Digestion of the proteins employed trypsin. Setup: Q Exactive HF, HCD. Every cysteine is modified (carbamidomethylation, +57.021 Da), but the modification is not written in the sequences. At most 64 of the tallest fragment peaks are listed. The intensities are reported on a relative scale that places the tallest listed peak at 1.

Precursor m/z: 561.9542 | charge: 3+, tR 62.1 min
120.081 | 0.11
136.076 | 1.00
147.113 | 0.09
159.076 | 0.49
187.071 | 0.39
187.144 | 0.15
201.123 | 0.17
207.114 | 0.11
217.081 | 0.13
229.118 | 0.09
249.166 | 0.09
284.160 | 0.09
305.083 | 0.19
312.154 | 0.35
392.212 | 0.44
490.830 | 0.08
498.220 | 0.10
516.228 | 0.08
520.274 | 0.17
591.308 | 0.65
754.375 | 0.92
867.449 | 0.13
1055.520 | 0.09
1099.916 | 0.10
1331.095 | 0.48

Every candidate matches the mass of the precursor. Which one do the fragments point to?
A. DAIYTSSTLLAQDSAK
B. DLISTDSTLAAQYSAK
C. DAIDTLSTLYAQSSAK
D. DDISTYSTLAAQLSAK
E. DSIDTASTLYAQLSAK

Candidate C.

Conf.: 0.99
Identified fragments: 136.076 Imm-Y; 147.113 y1; 159.076 a2; 187.071 b2; 201.123 y2-NH3; 217.081 int. DT; 229.118 int. ID; 392.212 y4; 498.220 b5-H2O; 516.228 b5; 520.274 y5; 591.308 y6; 754.375 y7; 867.449 y8; 1055.520 y10